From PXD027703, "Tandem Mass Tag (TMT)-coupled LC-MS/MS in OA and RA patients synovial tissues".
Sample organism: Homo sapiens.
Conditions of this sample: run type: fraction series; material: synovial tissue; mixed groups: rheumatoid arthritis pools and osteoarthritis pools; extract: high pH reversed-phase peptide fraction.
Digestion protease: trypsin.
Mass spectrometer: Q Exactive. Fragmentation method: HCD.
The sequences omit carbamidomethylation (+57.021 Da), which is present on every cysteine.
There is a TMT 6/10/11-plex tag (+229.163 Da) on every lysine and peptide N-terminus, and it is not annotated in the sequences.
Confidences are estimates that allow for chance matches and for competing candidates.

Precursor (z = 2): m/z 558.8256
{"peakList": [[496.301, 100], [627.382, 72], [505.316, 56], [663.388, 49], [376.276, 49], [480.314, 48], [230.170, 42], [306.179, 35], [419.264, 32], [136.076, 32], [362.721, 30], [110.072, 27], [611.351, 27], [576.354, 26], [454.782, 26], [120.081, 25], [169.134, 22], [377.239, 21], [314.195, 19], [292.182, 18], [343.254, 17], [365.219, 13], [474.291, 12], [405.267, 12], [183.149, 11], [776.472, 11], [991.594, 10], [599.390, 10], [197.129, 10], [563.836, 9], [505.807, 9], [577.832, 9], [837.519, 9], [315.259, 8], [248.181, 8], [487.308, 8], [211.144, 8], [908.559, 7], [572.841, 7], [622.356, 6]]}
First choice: FPHLAVGF
Conf.: strong, 90%
Molecular formula: C53[13C]4H82N11[15N]O11
Calculated monoisotopic mass: 1115.6331 Da
Matched intensity: 19%
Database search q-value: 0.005
Order taken from the database: A5-F8
Peak assignments: b1 377.239, b2 474.291, b3 611.351, b4 2+ 362.721, immonium H 110.072, immonium F 120.081, cleaved tag 230.170